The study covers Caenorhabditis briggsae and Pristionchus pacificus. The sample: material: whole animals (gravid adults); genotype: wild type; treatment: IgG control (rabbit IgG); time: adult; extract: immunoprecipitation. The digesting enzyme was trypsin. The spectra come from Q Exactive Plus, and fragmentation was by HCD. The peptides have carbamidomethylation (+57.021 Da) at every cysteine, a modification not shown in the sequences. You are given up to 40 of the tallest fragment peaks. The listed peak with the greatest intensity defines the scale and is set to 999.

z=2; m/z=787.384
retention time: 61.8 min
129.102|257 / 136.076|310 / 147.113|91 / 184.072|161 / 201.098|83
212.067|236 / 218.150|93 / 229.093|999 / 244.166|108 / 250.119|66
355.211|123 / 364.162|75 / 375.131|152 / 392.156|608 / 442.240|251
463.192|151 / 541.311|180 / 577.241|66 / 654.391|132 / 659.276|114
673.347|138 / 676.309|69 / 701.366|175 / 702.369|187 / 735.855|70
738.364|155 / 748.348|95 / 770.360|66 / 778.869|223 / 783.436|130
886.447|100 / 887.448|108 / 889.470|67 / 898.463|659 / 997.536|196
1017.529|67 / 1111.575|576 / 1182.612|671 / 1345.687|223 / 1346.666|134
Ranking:
  NNYANVDEIVSHAK - 99%
Chemical formula: C67H104N20O24; Calculated mass: 1572.7532 Da; Explained intensity: 81%; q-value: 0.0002; Protein: Acetyl-CoA carboxylase (WBGene00095227, A0A2A6CU41); Residues: 175-188; Protein's organism: Pristionchus pacificus; Measured neutral mass: 1572.753 Da; Residues the ladder does not order: none
Peak annotations:
129.102|257 [y_1-H2O] / 136.076|310 [imm. Y] / 147.113|91 [y_1] / 184.072|161 [?] / 201.098|83 [a_2]
212.067|236 [b_2-NH3] / 218.150|93 [y_2] / 229.093|999 [b_2] / 244.166|108 [?] / 250.119|66 [?]
355.211|123 [y_3] / 364.162|75 [a_3] / 375.131|152 [b_3-NH3] / 392.156|608 [b_3] / 442.240|251 [y_4]
463.192|151 [b_4] / 541.311|180 [y_5] / 577.241|66 [b_5] / 654.391|132 [y_6] / 659.276|114 [b_6-NH3]
673.347|138 [y_12²⁺] / 676.309|69 [b_6] / 701.366|175 [?] / 702.369|187 [?] / 735.855|70 [?]
738.364|155 [?] / 748.348|95 [?] / 770.360|66 [?] / 778.869|223 [precursor-NH3²⁺] / 783.436|130 [y_7]
886.447|100 [?] / 887.448|108 [?] / 889.470|67 [?] / 898.463|659 [y_8] / 997.536|196 [y_9]
1017.529|67 [?] / 1111.575|576 [y_10] / 1182.612|671 [y_11] / 1345.687|223 [y_12] / 1346.666|134 [?]